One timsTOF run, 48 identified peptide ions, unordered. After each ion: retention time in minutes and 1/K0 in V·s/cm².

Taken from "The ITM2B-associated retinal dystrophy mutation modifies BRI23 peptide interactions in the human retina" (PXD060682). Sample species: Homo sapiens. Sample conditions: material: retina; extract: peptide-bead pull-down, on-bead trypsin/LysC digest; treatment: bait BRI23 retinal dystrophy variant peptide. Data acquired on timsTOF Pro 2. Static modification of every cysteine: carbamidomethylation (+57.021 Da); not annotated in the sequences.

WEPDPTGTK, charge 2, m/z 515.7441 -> 1/K0 0.818, RT 12.9 min
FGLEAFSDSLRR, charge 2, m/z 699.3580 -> 1/K0 1.047, RT 32.8 min
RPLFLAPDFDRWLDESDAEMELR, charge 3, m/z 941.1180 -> 1/K0 1.023, RT 42.0 min
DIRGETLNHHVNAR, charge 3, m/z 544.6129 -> 1/K0 0.812, RT 9.0 min
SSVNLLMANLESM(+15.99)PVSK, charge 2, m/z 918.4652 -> 1/K0 1.141, RT 40.6 min
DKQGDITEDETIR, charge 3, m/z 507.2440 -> 1/K0 0.791, RT 12.1 min
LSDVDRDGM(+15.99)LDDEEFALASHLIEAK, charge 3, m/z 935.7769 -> 1/K0 1.143, RT 41.1 min
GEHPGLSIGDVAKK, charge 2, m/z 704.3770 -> 1/K0 0.992, RT 14.6 min
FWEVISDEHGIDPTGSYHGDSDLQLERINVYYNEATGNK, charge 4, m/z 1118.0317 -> 1/K0 1.163, RT 39.6 min
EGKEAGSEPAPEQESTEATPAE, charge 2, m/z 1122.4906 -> 1/K0 1.219, RT 10.4 min
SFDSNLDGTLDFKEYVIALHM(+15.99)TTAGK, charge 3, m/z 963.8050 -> 1/K0 1.152, RT 40.3 min
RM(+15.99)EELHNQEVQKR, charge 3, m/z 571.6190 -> 1/K0 0.829, RT 6.3 min
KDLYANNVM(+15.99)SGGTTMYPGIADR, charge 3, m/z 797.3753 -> 1/K0 0.948, RT 31.7 min
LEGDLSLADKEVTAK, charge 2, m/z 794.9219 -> 1/K0 1.071, RT 22.9 min
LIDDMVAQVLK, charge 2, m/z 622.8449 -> 1/K0 0.942, RT 37.4 min
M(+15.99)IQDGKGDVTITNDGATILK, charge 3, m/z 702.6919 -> 1/K0 0.983, RT 25.2 min
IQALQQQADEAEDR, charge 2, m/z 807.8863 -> 1/K0 1.048, RT 14.2 min
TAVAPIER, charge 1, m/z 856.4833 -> 1/K0 1.232, RT 10.8 min
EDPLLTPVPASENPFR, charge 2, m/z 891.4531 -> 1/K0 1.121, RT 35.4 min
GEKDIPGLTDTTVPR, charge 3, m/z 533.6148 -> 1/K0 0.854, RT 21.4 min
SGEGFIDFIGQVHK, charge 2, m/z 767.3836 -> 1/K0 1.071, RT 35.4 min
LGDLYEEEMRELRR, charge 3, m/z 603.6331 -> 1/K0 0.842, RT 27.9 min
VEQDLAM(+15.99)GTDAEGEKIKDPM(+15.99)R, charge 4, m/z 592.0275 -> 1/K0 0.893, RT 20.4 min
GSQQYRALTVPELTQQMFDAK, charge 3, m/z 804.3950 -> 1/K0 1.052, RT 41.1 min
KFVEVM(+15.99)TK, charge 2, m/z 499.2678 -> 1/K0 0.843, RT 12.6 min
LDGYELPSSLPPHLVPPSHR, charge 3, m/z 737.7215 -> 1/K0 0.933, RT 32.3 min
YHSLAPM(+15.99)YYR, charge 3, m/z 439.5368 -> 1/K0 0.755, RT 19.8 min
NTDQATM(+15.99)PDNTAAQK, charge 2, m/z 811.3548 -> 1/K0 1.019, RT 8.8 min
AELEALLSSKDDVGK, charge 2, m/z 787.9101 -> 1/K0 1.096, RT 28.3 min
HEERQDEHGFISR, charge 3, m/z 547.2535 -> 1/K0 0.817, RT 7.7 min
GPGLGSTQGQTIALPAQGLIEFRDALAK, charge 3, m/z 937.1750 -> 1/K0 1.178, RT 42.1 min
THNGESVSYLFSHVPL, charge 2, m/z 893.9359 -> 1/K0 1.099, RT 37.9 min
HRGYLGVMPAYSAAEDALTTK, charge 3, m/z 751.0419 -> 1/K0 0.936, RT 31.3 min
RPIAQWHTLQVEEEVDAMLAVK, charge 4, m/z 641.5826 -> 1/K0 0.921, RT 40.2 min
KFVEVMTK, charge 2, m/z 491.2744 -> 1/K0 0.837, RT 12.5 min
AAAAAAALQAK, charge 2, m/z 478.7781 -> 1/K0 0.869, RT 10.7 min
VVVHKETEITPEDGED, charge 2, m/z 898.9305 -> 1/K0 1.058, RT 11.4 min
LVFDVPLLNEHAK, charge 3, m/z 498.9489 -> 1/K0 0.841, RT 37.4 min
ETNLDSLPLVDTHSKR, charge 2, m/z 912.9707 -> 1/K0 1.194, RT 24.1 min
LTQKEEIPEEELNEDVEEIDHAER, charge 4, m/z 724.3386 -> 1/K0 0.951, RT 32.1 min
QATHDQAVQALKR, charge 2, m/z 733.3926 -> 1/K0 1.038, RT 8.1 min
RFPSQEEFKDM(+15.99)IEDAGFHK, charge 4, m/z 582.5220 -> 1/K0 0.860, RT 34.6 min
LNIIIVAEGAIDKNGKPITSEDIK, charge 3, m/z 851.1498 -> 1/K0 1.056, RT 38.7 min
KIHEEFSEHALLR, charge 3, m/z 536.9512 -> 1/K0 0.829, RT 16.5 min
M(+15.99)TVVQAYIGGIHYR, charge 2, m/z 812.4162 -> 1/K0 1.127, RT 30.1 min
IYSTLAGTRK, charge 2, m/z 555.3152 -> 1/K0 0.922, RT 10.0 min
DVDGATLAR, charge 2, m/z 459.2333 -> 1/K0 0.801, RT 11.3 min
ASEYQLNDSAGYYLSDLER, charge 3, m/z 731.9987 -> 1/K0 1.002, RT 35.7 min